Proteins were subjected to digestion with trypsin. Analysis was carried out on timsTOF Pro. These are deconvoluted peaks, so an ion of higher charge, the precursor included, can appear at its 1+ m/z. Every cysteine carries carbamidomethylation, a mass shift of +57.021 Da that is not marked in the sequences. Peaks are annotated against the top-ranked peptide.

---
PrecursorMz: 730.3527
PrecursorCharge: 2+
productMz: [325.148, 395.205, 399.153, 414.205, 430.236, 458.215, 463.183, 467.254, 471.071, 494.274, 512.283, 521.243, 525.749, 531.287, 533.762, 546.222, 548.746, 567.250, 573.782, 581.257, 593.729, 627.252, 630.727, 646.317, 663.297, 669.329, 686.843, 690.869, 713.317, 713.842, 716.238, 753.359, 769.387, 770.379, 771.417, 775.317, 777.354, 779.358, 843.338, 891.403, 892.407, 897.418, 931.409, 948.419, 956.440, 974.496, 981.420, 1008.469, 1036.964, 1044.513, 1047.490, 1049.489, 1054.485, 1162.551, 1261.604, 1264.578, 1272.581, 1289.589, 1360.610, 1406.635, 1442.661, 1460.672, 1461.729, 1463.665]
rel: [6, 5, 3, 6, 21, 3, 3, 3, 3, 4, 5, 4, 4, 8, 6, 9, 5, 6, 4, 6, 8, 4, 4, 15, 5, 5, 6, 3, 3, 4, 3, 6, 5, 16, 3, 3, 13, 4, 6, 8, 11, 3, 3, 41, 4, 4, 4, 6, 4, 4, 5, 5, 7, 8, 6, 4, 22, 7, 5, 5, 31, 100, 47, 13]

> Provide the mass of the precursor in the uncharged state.
Multiplying (m/z − 1.00728) by 2 gives a neutral mass of 1458.691 Da.

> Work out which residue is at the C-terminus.
R, that is, arginine.

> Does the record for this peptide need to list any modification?
No, none to report.

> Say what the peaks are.
430.236 → y4
531.287 → y5
646.317 → y6
777.354 → y7
891.403 → y8
948.419 → y9
1047.490 → y10
1289.589 → y12
512.283 → b5
395.205 → b4-H2O
494.274 → b5-H2O

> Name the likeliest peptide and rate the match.
AVQNVGNMDTPASR - 0.99

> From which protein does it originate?
Ras GTPase-activating protein 4 (RASA4, O43374), residues 506 to 519; number of other genes with the same peptide: 1.

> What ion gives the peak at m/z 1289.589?
At m/z 1289.589 the ion is y12, which denotes the last 12 residues (QNVGNMDTPASR), charge 1+.

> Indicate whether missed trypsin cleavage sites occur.
Missed cleavages: none.

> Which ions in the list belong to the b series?
b5.